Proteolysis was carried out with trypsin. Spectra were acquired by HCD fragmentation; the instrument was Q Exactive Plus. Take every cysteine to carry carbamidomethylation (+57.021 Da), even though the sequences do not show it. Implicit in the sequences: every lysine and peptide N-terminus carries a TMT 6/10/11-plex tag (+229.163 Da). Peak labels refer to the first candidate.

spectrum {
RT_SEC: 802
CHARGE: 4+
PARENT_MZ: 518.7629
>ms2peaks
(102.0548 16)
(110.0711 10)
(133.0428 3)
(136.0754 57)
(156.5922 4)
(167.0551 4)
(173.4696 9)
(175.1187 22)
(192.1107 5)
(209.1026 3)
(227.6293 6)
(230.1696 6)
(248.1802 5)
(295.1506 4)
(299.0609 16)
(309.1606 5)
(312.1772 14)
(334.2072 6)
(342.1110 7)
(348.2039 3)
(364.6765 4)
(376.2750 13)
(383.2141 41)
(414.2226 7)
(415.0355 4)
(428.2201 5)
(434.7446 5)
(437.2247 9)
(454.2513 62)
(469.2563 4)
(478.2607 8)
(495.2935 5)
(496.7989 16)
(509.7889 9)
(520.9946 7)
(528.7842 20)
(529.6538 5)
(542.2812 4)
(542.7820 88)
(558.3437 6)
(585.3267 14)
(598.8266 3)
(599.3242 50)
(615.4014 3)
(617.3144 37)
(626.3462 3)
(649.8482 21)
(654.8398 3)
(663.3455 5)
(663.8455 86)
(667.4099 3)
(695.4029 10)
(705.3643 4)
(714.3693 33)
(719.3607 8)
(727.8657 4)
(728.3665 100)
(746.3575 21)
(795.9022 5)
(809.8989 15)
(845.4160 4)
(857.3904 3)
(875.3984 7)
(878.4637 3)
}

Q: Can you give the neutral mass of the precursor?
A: 2071.022 Da [(m/z − 1.00728) × 4].

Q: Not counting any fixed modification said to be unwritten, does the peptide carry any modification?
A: Nope.

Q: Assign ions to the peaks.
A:
ion	m/z
imm E	102.0548
imm H	110.0711
imm Y	136.0754
y2^2	156.5922
y1	175.1187
y3^2	192.1107
AH internal	209.1026
y4^2	227.6293
whole tag	230.1696
y2-NH3	295.1506
y5^2	309.1606
y2	312.1772
y6-H2O^2	364.6765
y3	383.2141
b6^2	434.7446
y4-NH3	437.2247
y4	454.2513
b3-H2O	469.2563
b7^2	478.2607
b8^2	542.7820
b9^2	599.3242
y5	617.3144
b4-NH3	626.3462
b10-H2O^2	654.8398
b10^2	663.8455
b11-H2O^2	719.3607
b11^2	728.3665
y6	746.3575
b12^2	809.8989
b13^2	845.4160
y7-H2O	857.3904
y7	875.3984

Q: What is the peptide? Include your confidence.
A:
#1 AEGRPQSEIEEYAAHR (0.99)

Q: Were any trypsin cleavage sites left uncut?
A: Zero.

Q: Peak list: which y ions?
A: y1, y2, y3, y4, y5, y6 and y7.

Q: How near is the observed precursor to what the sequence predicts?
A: We calculate m/z 518.7644, so the error is -2.9 ppm.